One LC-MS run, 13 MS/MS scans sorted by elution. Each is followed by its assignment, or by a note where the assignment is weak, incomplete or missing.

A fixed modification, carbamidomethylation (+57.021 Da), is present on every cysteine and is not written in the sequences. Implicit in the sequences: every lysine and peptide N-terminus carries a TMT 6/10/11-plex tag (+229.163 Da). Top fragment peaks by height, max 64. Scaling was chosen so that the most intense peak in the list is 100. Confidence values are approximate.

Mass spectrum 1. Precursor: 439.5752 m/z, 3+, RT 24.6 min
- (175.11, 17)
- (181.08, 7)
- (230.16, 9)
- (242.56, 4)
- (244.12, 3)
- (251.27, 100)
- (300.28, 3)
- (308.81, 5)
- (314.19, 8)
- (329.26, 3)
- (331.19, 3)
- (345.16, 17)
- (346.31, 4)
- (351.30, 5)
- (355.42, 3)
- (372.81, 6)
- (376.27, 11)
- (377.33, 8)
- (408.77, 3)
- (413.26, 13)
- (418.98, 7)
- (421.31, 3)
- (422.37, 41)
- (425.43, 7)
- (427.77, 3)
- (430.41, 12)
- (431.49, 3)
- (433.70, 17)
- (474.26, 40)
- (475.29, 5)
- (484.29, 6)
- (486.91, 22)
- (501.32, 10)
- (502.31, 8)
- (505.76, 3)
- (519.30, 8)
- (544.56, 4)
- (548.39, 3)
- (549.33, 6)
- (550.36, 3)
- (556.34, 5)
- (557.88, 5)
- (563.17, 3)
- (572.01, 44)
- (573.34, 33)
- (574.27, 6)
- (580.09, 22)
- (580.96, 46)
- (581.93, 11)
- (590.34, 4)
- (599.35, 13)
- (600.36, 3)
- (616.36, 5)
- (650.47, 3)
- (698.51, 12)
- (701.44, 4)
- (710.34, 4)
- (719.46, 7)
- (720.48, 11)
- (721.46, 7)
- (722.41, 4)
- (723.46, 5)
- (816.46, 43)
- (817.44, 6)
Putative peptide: DEVQN(+0.98)AVRR
Confidence in the match: 99%
Alternative assignments: n/a
Cleavages seen: 8 of 8
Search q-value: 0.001
Taxon: Mus musculus
Ion assignments: 175.11 = y(1), 251.27 = y(4) 2+, 308.81 = y(5) 2+, 314.19 = y(2)-NH3, 331.19 = y(2), 345.16 = b(1), 372.81 = y(6) 2+, 408.77 = b(5) 2+, 413.26 = y(3)-NH3, 422.37 = y(7) 2+, 430.41 = y(3), 431.49 = y(3) isotope, 433.70 = parent-H2O 3+, 474.26 = b(2), 475.29 = b(2) isotope, 486.91 = y(8) 2+, 501.32 = y(4), 572.01 = b(8) 2+, 573.34 = b(3), 574.27 = b(3) isotope, 599.35 = y(5)-NH3, 600.36 = y(5)-NH3 isotope, 616.36 = y(5), 701.44 = b(4), 816.46 = b(5), 817.44 = b(5) isotope

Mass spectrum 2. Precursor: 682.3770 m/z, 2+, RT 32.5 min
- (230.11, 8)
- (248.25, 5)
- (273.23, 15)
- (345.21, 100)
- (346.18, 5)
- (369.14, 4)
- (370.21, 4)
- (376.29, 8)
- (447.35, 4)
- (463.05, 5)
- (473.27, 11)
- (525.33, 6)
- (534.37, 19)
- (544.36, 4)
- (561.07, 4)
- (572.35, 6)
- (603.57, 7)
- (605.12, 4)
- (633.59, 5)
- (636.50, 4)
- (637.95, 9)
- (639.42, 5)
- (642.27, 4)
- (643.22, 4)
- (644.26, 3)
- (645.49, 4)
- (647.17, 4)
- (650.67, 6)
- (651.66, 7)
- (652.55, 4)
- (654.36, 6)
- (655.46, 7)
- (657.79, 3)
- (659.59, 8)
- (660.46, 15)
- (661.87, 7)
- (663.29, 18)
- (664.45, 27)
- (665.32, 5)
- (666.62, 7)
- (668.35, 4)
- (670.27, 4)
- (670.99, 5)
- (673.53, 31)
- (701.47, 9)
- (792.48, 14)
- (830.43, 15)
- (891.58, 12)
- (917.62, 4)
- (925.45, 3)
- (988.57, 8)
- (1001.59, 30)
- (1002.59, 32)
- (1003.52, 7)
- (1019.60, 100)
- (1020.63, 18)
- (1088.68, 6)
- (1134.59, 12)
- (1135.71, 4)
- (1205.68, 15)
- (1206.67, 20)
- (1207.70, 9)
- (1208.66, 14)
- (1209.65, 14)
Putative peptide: N(+0.98)QVEESAK
Confidence in the match: 95%
Alternative assignments: n/a
Cleavages seen: 7 of 7
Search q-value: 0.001
Taxon: Mus musculus
Ion assignments: 345.21 = b(1), 376.29 = y(1), 447.35 = y(2), 473.27 = b(2), 534.37 = y(3), 544.36 = a(3), 572.35 = b(3), 645.49 = y(4)-H2O, 663.29 = y(4), 673.53 = parent-H2O 2+, 701.47 = b(4), 792.48 = y(5), 830.43 = b(5), 891.58 = y(6), 988.57 = b(7), 1001.59 = y(7)-H2O, 1002.59 = y(7)-NH3, 1003.52 = y(7)-NH3 isotope, 1019.60 = y(7), 1020.63 = y(7) isotope

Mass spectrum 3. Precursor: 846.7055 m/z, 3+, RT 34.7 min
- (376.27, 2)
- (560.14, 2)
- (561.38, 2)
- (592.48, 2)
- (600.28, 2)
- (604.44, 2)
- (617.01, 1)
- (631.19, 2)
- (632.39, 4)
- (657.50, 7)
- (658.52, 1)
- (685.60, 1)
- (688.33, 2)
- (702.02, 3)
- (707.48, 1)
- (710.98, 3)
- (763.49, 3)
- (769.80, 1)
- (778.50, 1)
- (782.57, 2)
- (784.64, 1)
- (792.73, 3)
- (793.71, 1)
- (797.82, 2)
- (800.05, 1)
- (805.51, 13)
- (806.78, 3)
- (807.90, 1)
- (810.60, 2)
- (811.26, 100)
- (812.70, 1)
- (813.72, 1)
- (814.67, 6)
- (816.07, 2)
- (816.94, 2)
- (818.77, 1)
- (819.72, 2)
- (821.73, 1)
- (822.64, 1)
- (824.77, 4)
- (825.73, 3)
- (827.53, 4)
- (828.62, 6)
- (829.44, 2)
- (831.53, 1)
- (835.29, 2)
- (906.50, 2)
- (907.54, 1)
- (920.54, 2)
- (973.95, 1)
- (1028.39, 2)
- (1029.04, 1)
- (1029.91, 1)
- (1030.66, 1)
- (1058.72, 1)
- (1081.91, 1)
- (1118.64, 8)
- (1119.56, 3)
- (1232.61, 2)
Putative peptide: CDNCP(+15.99)YNHNPDQADTDK
Confidence in the match: 35%
Alternative assignments: n/a
Ion assignments: 592.48 = y(3), 702.02 = b(9)-H2O 2+, 710.98 = b(9) 2+, 1118.64 = y(8), 1119.56 = y(8) isotope

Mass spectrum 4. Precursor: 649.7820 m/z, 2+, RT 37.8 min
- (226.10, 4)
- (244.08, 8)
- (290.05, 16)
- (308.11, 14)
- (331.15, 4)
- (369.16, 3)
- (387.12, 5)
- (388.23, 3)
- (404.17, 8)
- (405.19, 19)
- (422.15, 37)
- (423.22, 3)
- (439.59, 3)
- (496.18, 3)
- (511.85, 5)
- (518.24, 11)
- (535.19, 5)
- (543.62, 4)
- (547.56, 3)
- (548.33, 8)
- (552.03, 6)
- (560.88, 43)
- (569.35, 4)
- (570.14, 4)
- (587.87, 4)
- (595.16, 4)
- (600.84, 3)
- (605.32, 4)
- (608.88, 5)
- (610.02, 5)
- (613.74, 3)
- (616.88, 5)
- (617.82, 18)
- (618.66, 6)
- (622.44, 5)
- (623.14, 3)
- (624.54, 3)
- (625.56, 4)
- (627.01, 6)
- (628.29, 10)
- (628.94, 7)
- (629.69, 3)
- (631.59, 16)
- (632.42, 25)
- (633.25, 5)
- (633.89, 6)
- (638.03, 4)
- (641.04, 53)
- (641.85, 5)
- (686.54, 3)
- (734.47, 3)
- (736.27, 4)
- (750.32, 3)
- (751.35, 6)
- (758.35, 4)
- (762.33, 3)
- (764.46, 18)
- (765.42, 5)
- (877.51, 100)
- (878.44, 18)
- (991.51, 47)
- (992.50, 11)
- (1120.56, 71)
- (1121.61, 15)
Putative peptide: TGCTDINEC
Confidence in the match: 99%
Alternative assignments: n/a
Cleavages seen: 6 of 8
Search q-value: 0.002
Taxon: Mus musculus
Ion assignments: 290.05 = y(2)-H2O, 308.11 = y(2), 388.23 = b(2), 404.17 = y(3)-H2O, 405.19 = y(3)-NH3, 422.15 = y(3), 423.22 = y(3) isotope, 518.24 = y(4)-NH3, 535.19 = y(4), 548.33 = b(3), 641.04 = parent-H2O 2+, 751.35 = y(6), 764.46 = b(5), 765.42 = b(5) isotope, 877.51 = b(6), 878.44 = b(6) isotope, 991.51 = b(7), 992.50 = b(7) isotope, 1120.56 = b(8), 1121.61 = b(8) isotope

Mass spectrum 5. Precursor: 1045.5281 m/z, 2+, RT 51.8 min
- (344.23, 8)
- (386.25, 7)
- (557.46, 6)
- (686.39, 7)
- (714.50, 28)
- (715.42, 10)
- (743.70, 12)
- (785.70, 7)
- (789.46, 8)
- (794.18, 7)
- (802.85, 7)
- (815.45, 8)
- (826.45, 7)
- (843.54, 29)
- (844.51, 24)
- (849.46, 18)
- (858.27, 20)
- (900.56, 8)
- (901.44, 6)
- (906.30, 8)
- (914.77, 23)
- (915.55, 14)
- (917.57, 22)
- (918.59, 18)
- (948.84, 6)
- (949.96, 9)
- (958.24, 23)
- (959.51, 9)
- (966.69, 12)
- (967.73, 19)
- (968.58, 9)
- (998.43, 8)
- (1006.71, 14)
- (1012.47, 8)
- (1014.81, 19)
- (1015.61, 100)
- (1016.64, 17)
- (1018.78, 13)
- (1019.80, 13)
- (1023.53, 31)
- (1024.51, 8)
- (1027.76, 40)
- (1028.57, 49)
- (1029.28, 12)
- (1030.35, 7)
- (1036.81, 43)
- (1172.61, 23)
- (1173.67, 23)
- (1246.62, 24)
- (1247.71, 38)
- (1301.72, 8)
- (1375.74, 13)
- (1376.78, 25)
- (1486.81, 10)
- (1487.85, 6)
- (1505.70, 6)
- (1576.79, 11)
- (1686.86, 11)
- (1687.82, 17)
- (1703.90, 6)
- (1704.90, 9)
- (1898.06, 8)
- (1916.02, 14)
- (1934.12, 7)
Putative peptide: RQAEEAEEQANTQLSR as its M+1 isotope
Confidence in the match: 60%
Alternative assignments: RQAEEAEEQ(+0.98)ANTQLSR (prob. 35%)
Taxon: Mus musculus
Ion assignments, taking the likeliest candidate: 386.25 = b(1), 557.46 = a(3), 714.50 = b(4), 715.42 = b(4) isotope, 789.46 = y(7), 794.18 = b(12) 2+, 815.45 = a(5), 826.45 = b(5)-NH3, 843.54 = b(5), 858.27 = b(13) 2+, 900.56 = y(8)-NH3, 917.57 = y(8), 958.24 = b(15) 2+, 1015.61 = a(7), 1028.57 = y(9)-H2O, 1172.61 = b(8), 1246.62 = y(11), 1375.74 = y(12), 1486.81 = y(13)-H2O, 1487.85 = y(13)-H2O isotope, 1686.86 = y(15)-NH3 or a(13), 1703.90 = y(15), 1898.06 = b(15)-NH3

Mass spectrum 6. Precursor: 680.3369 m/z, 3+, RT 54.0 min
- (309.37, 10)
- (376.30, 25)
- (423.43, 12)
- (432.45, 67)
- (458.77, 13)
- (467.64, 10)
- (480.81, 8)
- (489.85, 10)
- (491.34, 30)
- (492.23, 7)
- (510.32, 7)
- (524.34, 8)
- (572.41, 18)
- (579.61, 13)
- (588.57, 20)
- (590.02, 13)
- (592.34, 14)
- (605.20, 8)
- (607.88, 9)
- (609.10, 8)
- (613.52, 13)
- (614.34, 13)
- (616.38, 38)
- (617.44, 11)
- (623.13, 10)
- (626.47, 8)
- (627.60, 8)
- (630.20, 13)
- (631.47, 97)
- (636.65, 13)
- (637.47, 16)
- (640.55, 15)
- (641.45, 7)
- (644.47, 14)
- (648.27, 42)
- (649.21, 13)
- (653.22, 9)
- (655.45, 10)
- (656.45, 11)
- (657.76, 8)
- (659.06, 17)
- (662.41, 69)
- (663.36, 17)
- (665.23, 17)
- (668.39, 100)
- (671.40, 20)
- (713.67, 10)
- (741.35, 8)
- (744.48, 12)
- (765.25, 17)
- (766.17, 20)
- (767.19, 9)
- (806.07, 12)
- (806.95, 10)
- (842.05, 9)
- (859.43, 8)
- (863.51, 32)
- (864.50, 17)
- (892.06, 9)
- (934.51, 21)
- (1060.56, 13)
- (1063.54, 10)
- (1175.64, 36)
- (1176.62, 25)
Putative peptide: NDITADSNDPSSTDK as its M+1 isotope
Confidence in the match: 99%
Alternative assignments: n/a
Cleavages seen: 8 of 14
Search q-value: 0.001
Taxon: Mus musculus
Ion assignments: 376.30 = y(1), 432.45 = y(6) 2+, 480.81 = y(7)-H2O 2+, 489.85 = y(7) 2+, 491.34 = y(2), 492.23 = y(2) isotope, 572.41 = b(3), 588.57 = b(9) 2+, 592.34 = y(3), 648.27 = y(10) 2+, 662.41 = y(4)-NH3, 663.36 = y(4)-NH3 isotope, 671.40 = b(11)-H2O 2+, 744.48 = b(5), 859.43 = b(6), 863.51 = y(6), 864.50 = y(6) isotope, 1060.56 = b(8), 1175.64 = b(9), 1176.62 = b(9) isotope

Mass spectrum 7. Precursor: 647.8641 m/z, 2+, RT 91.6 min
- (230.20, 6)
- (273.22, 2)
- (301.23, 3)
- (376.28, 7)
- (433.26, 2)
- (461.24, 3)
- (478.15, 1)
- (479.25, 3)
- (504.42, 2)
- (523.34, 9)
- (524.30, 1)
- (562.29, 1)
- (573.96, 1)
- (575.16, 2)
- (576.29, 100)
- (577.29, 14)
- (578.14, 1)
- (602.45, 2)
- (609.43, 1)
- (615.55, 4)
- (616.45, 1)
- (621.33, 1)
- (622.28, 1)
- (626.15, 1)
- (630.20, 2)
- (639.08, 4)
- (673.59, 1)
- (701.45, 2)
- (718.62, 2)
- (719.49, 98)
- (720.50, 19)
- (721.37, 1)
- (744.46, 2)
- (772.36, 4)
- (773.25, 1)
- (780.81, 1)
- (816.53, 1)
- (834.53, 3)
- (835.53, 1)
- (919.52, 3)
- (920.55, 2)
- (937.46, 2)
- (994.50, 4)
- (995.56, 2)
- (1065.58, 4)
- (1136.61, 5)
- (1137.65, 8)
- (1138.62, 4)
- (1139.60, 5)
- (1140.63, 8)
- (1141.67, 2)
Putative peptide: ACDPVFK
Confidence in the match: 99%
Alternative assignments: n/a
Cleavages seen: 5 of 6
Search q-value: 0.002
Taxon: Mus musculus
Ion assignments: 301.23 = b(1), 376.28 = y(1), 433.26 = a(2), 461.24 = b(2), 523.34 = y(2), 524.30 = y(2) isotope, 576.29 = b(3), 577.29 = b(3) isotope, 639.08 = parent-H2O 2+, 719.49 = y(4), 720.50 = y(4) isotope, 772.36 = b(5), 773.25 = b(5) isotope, 834.53 = y(5), 835.53 = y(5) isotope, 919.52 = b(6), 920.55 = b(6) isotope, 994.50 = y(6), 995.56 = y(6) isotope

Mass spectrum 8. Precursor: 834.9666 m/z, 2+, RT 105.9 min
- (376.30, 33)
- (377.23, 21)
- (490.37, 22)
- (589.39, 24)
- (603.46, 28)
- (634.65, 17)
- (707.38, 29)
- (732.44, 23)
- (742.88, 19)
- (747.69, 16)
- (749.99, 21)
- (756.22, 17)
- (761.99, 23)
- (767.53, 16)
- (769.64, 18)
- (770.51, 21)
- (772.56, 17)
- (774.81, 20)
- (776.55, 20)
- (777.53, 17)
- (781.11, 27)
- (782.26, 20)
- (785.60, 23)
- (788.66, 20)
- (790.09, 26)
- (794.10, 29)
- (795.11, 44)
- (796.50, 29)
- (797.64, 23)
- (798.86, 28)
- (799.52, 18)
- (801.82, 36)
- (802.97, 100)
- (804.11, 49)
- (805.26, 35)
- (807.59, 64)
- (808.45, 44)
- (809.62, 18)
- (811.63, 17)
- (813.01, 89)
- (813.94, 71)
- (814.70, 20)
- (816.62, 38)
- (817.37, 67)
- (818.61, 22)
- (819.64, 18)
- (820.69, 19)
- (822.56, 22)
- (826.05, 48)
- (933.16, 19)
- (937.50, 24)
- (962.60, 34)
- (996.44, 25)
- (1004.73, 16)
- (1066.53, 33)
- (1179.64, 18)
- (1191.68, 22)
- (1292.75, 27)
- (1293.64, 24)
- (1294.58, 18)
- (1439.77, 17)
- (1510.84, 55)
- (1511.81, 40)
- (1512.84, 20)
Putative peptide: FTTQTEELNK
Confidence in the match: 99%
Alternative assignments: n/a
Cleavages seen: 7 of 9
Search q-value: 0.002
Ion assignments: 376.30 = y(1), 377.23 = b(1), 490.37 = y(2), 603.46 = y(3), 707.38 = b(4), 732.44 = y(4), 826.05 = parent-H2O 2+, 937.50 = b(6), 962.60 = y(6), 1066.53 = b(7), 1179.64 = b(8), 1191.68 = y(8), 1292.75 = y(9)

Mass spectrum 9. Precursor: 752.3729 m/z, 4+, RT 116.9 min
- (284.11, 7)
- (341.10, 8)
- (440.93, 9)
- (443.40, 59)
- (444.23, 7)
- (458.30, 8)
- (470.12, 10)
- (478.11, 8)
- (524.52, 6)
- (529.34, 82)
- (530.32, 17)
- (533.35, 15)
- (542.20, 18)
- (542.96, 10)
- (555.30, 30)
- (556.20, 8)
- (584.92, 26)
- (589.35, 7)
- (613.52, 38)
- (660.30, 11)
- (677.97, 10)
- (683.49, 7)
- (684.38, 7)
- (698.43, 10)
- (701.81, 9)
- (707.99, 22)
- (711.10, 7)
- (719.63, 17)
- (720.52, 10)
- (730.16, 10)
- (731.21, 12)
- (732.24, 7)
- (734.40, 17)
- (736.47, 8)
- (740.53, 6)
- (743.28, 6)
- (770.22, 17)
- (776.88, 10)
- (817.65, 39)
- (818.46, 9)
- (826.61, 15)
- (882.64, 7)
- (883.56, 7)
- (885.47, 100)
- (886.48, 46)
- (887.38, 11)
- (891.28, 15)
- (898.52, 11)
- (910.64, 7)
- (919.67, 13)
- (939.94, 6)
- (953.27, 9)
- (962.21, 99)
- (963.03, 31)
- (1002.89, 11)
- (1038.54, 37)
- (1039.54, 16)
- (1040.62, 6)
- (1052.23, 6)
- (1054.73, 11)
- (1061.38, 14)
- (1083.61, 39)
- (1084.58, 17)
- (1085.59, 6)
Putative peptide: EVAPGSQGQPEGATIEGPGEPGAADLEGR as its M+1 isotope
Confidence in the match: 99%
Alternative assignments: n/a
Cleavages seen: 13 of 28
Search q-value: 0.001
Taxon: Mus musculus
Ion assignments: 443.40 = y(9) 2+, 458.30 = b(2), 529.34 = b(3), 530.32 = b(3) isotope, 584.92 = y(12) 2+, 589.35 = y(5), 613.52 = y(13) 2+, 660.30 = y(6), 677.97 = y(14) 2+, 683.49 = b(5), 731.21 = y(7), 732.24 = y(7) isotope, 734.40 = y(15) 2+, 817.65 = b(15)-H2O 2+, 826.61 = b(15) 2+, 885.47 = y(9), 886.48 = y(9) isotope, 891.28 = b(16) 2+, 898.52 = b(7), 910.64 = b(17)-H2O 2+, 919.67 = b(17) 2+, 962.21 = y(20) 2+, 1052.23 = b(20)-H2O 2+, 1054.73 = y(22) 2+, 1061.38 = b(20) 2+, 1083.61 = b(9), 1084.58 = b(9) isotope

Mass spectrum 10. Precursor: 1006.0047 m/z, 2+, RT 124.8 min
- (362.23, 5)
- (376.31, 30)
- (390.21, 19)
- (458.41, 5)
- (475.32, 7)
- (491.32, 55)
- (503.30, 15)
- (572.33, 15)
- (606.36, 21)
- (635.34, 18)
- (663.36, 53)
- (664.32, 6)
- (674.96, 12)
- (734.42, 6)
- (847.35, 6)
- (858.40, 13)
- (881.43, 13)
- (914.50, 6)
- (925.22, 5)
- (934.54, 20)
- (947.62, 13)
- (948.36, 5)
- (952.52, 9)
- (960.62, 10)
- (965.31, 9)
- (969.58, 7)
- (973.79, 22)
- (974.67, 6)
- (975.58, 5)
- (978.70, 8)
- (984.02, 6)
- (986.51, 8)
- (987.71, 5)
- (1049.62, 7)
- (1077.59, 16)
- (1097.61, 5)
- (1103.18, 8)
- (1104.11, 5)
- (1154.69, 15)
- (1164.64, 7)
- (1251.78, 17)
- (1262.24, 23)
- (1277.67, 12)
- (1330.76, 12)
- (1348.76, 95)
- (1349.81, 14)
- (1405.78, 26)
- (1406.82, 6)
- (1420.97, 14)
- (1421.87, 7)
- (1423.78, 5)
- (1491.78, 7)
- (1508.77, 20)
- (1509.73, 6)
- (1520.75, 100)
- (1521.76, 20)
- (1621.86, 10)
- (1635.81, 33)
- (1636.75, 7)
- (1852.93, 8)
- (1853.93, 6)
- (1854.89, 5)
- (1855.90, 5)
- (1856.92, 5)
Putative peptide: CICPPGYSLQN(+0.98)DK
Confidence in the match: 99%
Alternative assignments: n/a
Cleavages seen: 12 of 12
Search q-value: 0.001
Taxon: Mus musculus
Ion assignments: 362.23 = a(1), 376.31 = y(1), 390.21 = b(1), 475.32 = a(2), 491.32 = y(2), 503.30 = b(2), 606.36 = y(3), 635.34 = a(3), 663.36 = b(3), 664.32 = b(3) isotope, 674.96 = y(10) 2+, 734.42 = y(4), 914.50 = b(6), 934.54 = y(6), 1049.62 = a(7), 1077.59 = b(7), 1097.61 = y(7), 1154.69 = y(8), 1164.64 = b(8), 1251.78 = y(9), 1277.67 = b(9), 1330.76 = y(10)-H2O, 1348.76 = y(10), 1349.81 = y(10) isotope, 1405.78 = b(10), 1406.82 = b(10) isotope, 1491.78 = y(11)-NH3, 1508.77 = y(11), 1509.73 = y(11) isotope, 1520.75 = b(11), 1521.76 = b(11) isotope, 1621.86 = y(12), 1635.81 = b(12), 1636.75 = b(12) isotope

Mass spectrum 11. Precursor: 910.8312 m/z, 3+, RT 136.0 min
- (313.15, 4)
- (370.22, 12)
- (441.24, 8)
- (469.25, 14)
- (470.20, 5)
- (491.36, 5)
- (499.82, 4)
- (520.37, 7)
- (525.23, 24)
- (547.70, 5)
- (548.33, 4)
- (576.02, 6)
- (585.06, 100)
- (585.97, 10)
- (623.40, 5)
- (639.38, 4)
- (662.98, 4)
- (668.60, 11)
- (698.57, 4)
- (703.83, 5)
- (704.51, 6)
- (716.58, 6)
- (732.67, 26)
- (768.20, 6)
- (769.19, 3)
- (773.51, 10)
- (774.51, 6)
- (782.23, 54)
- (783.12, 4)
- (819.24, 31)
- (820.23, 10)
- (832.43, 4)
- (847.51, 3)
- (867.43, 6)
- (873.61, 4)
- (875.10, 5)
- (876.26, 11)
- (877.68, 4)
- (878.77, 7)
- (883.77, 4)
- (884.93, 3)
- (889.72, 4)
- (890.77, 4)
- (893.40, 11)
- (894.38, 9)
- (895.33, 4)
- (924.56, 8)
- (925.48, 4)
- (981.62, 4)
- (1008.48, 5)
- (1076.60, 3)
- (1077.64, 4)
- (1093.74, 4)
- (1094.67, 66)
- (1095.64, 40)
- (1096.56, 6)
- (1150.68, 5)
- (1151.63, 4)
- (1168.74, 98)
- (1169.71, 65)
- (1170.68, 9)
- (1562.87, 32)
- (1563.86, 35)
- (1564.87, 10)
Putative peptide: GPP(+15.99)GVDGVGIP(+15.99)GAAGVP(+15.99)GPQGP(+15.99)VGAK
Confidence in the match: 35%
Alternative assignments: n/a
Ion assignments: 469.25 = a(3), 499.82 = y(8) 2+, 585.06 = y(10) 2+, 662.98 = y(12) 2+, 668.60 = b(13) 2+, 703.83 = b(14) 2+, 716.58 = y(5), 732.67 = b(15) 2+, 773.51 = y(6), 774.51 = y(6) isotope, 782.23 = b(16) 2+, 819.24 = y(16) 2+, 924.56 = b(8), 925.48 = b(8) isotope, 1076.60 = b(10)-H2O, 1094.67 = b(10), 1095.64 = b(10) isotope, 1150.68 = y(10)-H2O, 1168.74 = y(10), 1169.71 = y(10) isotope, 1562.87 = b(16), 1563.86 = b(16) isotope

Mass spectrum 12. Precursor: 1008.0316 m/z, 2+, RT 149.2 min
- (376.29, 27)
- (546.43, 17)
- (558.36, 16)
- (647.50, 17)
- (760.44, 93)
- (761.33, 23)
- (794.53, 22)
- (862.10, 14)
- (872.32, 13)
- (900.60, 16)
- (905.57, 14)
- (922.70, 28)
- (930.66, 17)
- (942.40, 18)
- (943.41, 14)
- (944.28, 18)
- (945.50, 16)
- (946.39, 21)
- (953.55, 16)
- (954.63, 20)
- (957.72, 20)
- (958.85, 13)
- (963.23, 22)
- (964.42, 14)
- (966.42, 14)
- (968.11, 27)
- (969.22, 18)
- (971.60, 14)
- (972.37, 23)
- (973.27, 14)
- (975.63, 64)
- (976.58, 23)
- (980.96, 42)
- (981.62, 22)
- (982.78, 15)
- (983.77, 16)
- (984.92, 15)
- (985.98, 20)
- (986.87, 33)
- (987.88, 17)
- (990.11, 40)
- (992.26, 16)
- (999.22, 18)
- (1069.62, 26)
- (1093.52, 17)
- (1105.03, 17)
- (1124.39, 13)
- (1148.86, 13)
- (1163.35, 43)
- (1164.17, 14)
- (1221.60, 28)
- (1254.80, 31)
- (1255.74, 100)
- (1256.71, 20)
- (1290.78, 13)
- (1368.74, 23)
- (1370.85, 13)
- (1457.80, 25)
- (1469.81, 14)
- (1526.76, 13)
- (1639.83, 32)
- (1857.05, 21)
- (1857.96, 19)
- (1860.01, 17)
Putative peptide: AGAESDGQ(+0.98)FQFTGIK
Confidence in the match: 95%
Alternative assignments: n/a
Cleavages seen: 10 of 14
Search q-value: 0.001
Taxon: Mus musculus
Ion assignments: 376.29 = y(1), 546.43 = y(3), 558.36 = b(4), 647.50 = y(4), 760.44 = b(6), 761.33 = b(6) isotope, 794.53 = y(5), 905.57 = y(6)-NH3, 922.70 = y(6), 946.39 = b(8), 999.22 = parent-H2O 2+, 1069.62 = y(7), 1093.52 = b(9), 1221.60 = b(10), 1255.74 = y(9), 1256.71 = y(9) isotope, 1368.74 = b(11), 1370.85 = y(10), 1457.80 = y(11), 1469.81 = b(12), 1526.76 = b(13), 1639.83 = b(14)

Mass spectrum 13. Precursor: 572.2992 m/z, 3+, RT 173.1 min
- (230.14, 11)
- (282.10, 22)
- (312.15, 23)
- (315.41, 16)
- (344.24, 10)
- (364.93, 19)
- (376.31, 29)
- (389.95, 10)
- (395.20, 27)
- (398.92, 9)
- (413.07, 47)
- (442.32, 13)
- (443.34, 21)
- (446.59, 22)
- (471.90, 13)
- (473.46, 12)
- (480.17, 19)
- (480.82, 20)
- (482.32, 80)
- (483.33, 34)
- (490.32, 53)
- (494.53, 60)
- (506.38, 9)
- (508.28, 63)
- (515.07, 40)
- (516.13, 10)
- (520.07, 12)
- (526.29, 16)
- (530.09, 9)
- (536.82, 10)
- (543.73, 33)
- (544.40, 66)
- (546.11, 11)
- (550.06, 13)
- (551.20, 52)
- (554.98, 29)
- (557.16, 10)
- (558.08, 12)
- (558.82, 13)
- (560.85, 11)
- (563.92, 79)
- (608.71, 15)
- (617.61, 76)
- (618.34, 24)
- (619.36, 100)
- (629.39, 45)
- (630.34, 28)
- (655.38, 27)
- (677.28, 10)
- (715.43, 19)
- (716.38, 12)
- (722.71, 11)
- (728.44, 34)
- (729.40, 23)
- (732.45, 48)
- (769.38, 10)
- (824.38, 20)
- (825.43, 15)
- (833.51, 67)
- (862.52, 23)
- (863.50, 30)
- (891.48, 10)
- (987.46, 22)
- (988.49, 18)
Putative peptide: W(+3.99)EQFYVM(+15.99)PLPR
Confidence in the match: 35%
Alternative assignments: n/a
Ion assignments: 315.41 = y(5) 2+, 364.93 = y(6) 2+, 446.59 = y(7) 2+, 482.32 = y(4), 483.33 = y(4) isotope, 494.53 = b(5) 2+, 520.07 = y(8) 2+, 543.73 = b(6) 2+, 617.61 = b(7) 2+, 629.39 = y(5), 677.28 = b(3), 722.71 = b(9) 2+, 728.44 = y(6), 824.38 = b(4), 891.48 = y(7), 987.46 = b(5)

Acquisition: This one is from Mus musculus. The proteins had been digested by trypsin. Setup: Orbitrap Fusion Lumos, CID. Expect fragment mass errors of up to 0.5 m/z.